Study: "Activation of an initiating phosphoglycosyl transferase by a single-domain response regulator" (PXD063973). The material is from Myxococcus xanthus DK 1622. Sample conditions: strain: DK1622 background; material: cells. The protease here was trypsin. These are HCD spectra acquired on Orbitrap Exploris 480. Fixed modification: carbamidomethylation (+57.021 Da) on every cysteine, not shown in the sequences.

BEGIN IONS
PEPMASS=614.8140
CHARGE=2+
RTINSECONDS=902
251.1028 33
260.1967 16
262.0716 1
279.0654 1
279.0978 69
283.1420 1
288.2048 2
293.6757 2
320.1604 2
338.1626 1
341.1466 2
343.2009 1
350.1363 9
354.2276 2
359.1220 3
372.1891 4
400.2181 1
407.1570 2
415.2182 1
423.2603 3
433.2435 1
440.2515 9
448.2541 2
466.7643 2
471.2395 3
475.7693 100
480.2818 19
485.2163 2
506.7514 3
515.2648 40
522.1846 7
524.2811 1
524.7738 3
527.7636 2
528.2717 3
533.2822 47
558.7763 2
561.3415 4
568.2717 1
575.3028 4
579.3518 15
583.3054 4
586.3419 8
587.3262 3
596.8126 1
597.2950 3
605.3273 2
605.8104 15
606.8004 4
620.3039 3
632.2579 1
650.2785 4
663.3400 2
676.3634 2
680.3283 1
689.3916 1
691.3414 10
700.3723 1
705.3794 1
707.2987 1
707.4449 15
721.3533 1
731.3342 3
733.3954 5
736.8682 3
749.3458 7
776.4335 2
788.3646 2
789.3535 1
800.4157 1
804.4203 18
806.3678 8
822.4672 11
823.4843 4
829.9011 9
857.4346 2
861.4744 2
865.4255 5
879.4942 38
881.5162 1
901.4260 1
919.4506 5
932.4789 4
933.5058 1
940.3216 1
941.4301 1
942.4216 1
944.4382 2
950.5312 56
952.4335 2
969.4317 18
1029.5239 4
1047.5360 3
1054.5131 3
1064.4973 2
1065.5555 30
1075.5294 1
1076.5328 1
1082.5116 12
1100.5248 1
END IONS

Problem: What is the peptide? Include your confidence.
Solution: YDAGDKVGYLK (prob. 99%)

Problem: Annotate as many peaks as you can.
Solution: 475.77 [y9++]; 279.10 [b2]; 950.53 [y9]; 533.28 [y10++]; 879.49 [y8]; 251.10 [a2]; 1065.56 [y10]; 480.28 [y4]; 969.43 [b9]; 260.20 [y2]; 707.44 [y6]; 579.35 [y5]; 605.81 [parent-H2O++]; 1082.51 [b10]; 822.47 [y7]; 350.14 [b3]; 440.25 [y8++]; 806.37 [b8]; 522.18 [b5]; 749.35 [b7]; 650.28 [b6]; 372.19 [int AGDK]; 423.26 [y3]; 731.33 [b7-H2O]; 359.12 [int DAGD]; 524.77 [y10-NH3++]; 1064.50 [b10-H2O]; 448.25 [int KVGY]; 466.76 [y9-H2O++]; 320.16 [int VGY]; 485.22 [b9++]; 407.16 [b4]; 354.23 [y6++]; 788.36 [b8-H2O]; 721.35 [a7]; 433.24 [int VGYL]; 933.51 [y9-NH3]; 524.28 [y10-H2O++]; 400.22 [int GDKV]